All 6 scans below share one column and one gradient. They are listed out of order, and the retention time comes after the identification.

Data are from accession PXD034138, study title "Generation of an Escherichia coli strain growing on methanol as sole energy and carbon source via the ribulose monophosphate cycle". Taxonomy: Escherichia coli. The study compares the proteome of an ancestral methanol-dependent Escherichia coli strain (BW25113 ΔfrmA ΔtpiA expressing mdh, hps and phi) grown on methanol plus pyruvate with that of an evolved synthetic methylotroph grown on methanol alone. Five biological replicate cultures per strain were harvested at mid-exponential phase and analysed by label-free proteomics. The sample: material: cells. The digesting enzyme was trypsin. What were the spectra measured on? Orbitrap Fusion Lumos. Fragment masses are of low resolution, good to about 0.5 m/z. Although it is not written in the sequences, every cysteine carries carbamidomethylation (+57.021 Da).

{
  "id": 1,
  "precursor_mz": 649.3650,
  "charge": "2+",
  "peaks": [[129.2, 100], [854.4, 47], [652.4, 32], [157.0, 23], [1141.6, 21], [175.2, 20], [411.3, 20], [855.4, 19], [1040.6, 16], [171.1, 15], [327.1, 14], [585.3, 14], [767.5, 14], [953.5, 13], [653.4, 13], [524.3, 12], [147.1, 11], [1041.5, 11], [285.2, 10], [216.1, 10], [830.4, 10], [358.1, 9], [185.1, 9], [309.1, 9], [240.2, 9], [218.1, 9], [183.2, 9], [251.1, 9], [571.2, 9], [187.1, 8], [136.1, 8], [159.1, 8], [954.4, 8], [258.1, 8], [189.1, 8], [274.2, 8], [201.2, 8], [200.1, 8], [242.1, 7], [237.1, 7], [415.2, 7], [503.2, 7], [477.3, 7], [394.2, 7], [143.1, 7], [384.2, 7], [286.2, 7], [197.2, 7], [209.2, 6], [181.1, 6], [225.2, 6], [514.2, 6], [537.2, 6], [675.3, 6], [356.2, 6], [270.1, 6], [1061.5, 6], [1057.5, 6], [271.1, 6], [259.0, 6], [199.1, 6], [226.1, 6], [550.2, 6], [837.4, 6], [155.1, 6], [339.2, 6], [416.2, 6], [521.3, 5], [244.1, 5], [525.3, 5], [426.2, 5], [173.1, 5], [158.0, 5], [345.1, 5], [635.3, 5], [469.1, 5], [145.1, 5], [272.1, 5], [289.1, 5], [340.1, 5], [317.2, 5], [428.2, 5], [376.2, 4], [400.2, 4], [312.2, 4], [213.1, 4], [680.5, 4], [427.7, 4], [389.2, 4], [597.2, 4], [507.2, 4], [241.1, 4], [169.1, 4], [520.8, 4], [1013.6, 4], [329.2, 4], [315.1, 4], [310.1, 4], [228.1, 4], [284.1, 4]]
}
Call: GVTSVSDKLHVR (0.99)
Annotation: 129.2 a2 | 157.0 b2 | 175.2 y1 | 240.2 b3-H2O | 258.1 b3 | 274.2 y2 | 317.2 a4 | 327.1 b4-H2O | 345.1 b4 | 394.2 y3-NH3 | 411.3 y3 | 426.2 b5-H2O | 524.3 y4 | 525.3 y4 iso1 | 571.2 y10²⁺ | 652.4 y5 | 653.4 y5 iso1 | 767.5 y6 | 837.4 y7-NH3 | 854.4 y7 | 855.4 y7 iso1 | 953.5 y8 | 954.4 y8 iso1 | 1040.6 y9 | 1041.5 y9 iso1 | 1141.6 y10
RT (min): 65.3

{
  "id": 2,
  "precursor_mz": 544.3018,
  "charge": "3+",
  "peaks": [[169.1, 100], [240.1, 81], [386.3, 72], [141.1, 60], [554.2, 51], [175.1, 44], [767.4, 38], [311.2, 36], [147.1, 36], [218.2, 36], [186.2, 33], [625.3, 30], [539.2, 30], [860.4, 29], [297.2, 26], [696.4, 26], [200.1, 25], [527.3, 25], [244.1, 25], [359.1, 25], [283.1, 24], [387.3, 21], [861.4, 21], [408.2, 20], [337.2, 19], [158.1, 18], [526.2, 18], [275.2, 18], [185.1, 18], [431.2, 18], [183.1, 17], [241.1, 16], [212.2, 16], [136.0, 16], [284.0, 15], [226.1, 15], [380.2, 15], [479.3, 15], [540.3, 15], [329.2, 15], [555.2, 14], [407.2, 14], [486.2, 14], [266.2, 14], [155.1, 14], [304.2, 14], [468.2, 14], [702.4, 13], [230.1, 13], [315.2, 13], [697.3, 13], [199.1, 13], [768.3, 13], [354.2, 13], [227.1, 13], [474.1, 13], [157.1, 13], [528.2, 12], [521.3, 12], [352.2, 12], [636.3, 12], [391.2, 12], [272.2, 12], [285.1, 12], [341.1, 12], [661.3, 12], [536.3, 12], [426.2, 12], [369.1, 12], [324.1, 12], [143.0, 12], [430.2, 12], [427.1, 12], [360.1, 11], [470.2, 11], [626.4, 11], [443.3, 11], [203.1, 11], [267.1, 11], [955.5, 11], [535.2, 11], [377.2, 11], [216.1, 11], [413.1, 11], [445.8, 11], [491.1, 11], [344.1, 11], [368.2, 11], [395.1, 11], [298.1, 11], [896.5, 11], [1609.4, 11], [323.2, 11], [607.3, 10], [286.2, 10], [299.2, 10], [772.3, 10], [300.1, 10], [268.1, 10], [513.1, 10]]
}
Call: PAAAPAKQEAAAPAPAAK (0.98)
Annotation: 141.1 a2 | 147.1 y1 | 169.1 b2 | 200.1 y2-H2O | 212.2 a3 | 218.2 y2 | 240.1 b3 | 272.2 y3-NH3 | 283.1 a4 | 304.2 b7²⁺ | 311.2 b4 | 368.2 y4-H2O or b8²⁺ | 380.2 a5 | 386.3 y4 | 387.3 y4 iso1 | 408.2 b5 | 468.2 b10²⁺ | 479.3 b6 | 536.3 y6-H2O | 539.2 b12²⁺ | 554.2 y6 | 555.2 y6 iso1 | 607.3 b7 | 625.3 y7 | 626.4 y7 iso1 | 696.4 y8 | 697.3 y8 iso1 | 767.4 y9 or y17²⁺ | 896.5 y10
RT (min): 24.2

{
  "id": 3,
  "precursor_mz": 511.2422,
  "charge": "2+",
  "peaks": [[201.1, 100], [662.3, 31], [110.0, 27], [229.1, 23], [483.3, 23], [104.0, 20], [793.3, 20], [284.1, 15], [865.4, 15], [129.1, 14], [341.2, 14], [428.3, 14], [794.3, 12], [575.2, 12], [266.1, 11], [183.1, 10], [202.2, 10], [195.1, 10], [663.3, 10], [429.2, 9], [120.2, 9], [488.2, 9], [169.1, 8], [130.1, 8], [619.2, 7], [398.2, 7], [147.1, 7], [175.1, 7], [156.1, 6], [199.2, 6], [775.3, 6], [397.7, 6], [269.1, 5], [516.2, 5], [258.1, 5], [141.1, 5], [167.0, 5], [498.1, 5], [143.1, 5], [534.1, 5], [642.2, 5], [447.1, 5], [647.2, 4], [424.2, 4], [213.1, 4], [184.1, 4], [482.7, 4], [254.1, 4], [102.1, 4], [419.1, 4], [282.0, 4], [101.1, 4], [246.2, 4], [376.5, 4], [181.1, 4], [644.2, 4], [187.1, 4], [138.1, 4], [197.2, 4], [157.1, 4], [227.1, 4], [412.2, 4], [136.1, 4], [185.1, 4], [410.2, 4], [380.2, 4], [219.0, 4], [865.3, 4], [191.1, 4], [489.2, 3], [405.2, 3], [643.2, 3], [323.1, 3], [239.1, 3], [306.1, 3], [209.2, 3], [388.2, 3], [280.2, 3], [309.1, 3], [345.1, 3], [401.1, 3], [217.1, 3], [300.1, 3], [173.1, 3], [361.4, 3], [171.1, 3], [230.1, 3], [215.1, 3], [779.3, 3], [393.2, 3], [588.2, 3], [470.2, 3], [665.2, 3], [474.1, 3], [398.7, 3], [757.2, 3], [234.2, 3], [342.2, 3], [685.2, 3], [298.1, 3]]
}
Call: DLMSFSGHK (0.99)
Annotation: 104.0 imm M | 110.0 imm H | 120.2 imm F | 129.1 y1-H2O | 147.1 y1 | 201.1 a2 | 229.1 b2 | 266.1 y2-H2O | 284.1 y2 | 341.2 y3 | 410.2 y4-H2O | 428.3 y4 | 447.1 b4 | 575.2 y5 | 662.3 y6 | 775.3 y7-H2O | 793.3 y7 | 794.3 y7 iso1
RT (min): 74.7

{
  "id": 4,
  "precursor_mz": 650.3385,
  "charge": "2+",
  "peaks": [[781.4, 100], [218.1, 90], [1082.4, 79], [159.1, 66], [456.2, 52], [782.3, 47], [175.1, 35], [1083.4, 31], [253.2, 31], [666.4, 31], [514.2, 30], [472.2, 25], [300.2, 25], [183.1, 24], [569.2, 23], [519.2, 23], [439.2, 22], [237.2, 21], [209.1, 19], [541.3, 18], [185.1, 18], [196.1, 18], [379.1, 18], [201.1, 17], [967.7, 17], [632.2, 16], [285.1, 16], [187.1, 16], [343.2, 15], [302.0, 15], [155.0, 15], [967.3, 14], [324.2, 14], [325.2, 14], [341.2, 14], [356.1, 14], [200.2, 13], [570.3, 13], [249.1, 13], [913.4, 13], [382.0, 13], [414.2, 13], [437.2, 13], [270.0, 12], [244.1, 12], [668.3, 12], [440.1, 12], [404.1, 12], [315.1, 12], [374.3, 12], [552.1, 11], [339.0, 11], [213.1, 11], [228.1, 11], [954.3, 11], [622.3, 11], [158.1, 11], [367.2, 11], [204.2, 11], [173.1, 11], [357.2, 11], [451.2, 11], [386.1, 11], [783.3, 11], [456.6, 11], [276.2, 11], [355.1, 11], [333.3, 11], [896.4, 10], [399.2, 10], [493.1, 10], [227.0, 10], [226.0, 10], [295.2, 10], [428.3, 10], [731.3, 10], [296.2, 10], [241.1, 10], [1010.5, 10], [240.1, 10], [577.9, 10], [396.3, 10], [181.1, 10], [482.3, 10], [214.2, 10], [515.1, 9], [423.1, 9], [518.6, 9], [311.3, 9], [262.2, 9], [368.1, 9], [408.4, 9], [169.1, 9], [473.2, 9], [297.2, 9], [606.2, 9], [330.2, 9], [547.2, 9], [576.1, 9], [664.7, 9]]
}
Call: DALRLPDWDAK (0.99)
Annotation: 169.1 b2-H2O | 187.1 b2 | 200.2 y2-H2O | 201.1 y2-NH3 | 218.1 y2 | 300.2 b3 | 315.1 y3-H2O | 428.3 a4 | 439.2 b4-NH3 | 456.2 b4 | 519.2 y4 | 666.4 b6 | 731.3 y6 | 781.4 b7 | 782.3 b7 iso1 | 1082.4 b9 | 1083.4 b9 iso1
RT (min): 99.0

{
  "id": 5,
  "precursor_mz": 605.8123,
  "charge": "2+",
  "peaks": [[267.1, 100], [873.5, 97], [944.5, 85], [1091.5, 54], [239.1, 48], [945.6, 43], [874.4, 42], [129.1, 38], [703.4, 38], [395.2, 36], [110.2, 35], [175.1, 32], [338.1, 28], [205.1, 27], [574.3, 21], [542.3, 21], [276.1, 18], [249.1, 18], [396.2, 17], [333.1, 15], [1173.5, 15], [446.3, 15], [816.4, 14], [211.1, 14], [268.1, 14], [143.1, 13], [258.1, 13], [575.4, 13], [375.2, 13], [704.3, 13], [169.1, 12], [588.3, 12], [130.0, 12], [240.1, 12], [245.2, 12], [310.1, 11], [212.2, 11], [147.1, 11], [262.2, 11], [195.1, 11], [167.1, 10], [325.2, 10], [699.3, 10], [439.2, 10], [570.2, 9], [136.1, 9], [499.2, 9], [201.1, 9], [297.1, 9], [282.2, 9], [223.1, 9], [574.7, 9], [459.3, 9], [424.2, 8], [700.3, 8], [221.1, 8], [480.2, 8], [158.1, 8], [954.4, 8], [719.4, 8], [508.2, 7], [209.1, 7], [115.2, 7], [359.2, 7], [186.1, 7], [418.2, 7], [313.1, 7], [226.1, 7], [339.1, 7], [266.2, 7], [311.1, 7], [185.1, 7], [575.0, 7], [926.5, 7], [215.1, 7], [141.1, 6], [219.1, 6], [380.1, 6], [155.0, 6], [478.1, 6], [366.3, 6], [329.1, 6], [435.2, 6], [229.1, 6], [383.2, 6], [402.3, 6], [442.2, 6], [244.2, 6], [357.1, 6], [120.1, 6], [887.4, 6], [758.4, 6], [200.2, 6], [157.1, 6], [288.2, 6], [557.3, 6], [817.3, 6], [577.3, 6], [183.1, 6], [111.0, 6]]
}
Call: (+27.99)-THAGIEQAISR (0.90)
Annotation: 110.2 imm H | 130.0 b1 | 157.1 y1-H2O | 158.1 y1-NH3 | 175.1 y1 | 239.1 a2 | 244.2 y2-H2O | 245.2 y2-NH3 | 249.1 b2-H2O | 262.2 y2 | 267.1 b2 | 310.1 a3 | 338.1 b3 | 357.1 y3-H2O | 375.2 y3 | 395.2 b4 | 446.3 y4 | 508.2 b5 | 557.3 y5-NH3 | 574.3 y5 | 703.4 y6 | 704.3 y6 iso1 | 816.4 y7 | 817.3 y7 iso1 | 873.5 y8 | 874.4 y8 iso1 | 926.5 y9-H2O | 944.5 y9 | 945.6 y9 iso1
RT (min): 54.5

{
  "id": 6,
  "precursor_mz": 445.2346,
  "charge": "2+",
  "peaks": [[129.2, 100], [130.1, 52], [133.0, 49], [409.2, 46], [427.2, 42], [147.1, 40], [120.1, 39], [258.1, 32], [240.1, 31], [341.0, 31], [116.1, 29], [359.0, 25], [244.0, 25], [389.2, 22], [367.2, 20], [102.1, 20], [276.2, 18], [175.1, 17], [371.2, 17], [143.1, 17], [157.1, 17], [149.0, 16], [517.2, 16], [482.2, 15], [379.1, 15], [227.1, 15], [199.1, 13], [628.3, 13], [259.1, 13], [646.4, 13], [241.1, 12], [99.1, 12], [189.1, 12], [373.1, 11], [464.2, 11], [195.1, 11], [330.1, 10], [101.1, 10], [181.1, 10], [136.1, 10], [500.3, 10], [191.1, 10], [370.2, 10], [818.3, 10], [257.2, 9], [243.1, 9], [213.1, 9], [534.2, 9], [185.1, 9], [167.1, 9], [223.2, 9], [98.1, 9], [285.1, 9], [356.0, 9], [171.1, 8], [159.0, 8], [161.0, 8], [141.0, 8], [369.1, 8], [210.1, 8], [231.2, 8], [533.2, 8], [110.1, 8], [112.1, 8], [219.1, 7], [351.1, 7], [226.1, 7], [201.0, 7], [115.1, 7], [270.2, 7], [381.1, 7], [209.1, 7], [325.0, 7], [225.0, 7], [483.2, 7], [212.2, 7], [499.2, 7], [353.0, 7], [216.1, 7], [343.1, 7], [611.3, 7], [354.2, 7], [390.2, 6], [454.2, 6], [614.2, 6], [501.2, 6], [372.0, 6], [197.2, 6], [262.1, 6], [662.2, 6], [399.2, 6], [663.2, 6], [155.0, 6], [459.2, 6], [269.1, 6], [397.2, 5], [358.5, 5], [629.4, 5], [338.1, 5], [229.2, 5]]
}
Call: DQEKLEK (0.99)
Annotation: 147.1 y1 | 216.1 a2 | 226.1 b2-H2O | 227.1 b2-NH3 | 244.0 b2 | 258.1 y2-H2O | 276.2 y2 | 356.0 b3-NH3 | 371.2 y3-H2O | 372.0 y3-H2O iso1 | 373.1 b3 | 389.2 y3 | 390.2 y3 iso1 | 499.2 y4-H2O | 500.3 y4-NH3 | 517.2 y4 | 614.2 b5 | 646.4 y5
RT (min): 47.7